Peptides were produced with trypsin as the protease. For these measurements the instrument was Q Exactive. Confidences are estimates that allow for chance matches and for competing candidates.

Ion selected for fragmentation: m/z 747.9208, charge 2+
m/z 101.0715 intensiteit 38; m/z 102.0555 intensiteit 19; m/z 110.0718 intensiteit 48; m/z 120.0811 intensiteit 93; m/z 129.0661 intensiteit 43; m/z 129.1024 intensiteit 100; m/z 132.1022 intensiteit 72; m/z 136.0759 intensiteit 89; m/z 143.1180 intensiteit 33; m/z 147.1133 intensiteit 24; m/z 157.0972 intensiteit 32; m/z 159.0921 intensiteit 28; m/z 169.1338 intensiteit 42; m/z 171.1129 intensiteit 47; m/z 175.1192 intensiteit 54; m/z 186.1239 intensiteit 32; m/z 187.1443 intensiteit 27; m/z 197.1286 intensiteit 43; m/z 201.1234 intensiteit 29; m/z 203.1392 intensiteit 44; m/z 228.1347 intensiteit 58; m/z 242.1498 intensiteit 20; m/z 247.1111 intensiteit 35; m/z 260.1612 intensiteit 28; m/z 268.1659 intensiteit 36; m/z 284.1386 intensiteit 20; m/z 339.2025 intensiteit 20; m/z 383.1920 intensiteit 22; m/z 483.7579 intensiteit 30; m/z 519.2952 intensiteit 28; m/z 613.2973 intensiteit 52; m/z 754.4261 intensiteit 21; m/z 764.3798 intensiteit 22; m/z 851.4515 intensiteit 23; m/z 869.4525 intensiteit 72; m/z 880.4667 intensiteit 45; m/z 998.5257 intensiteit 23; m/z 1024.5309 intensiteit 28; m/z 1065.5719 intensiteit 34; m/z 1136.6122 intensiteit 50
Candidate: AGKPWTLDPVAVGAL, 99%
Elemental formula: C70H111N17O19
Theoretical neutral mass: 1493.8242 Da
Error: +1.9 ppm
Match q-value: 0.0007
Stretches of unproven order: A1-G2, K3-L7
Peaks accounted for: 132.10 is y1+ +L, 203.14 is y2+ +A, 260.16 is y3+ +G, 129.07 is b2+ +AG, 754.43 is b7+, 869.45 is b8+ +D, 483.76 is b9++ +P, 1065.57 is b10+ +V, 1136.61 is b11+ +A, 242.15 is y3-H2O+, 101.07 is a2+, 228.13 is internal AVG, 268.17 is internal PVA, 383.19 is internal DPVA, 613.30 is internal PWTLD, 159.09 is imm W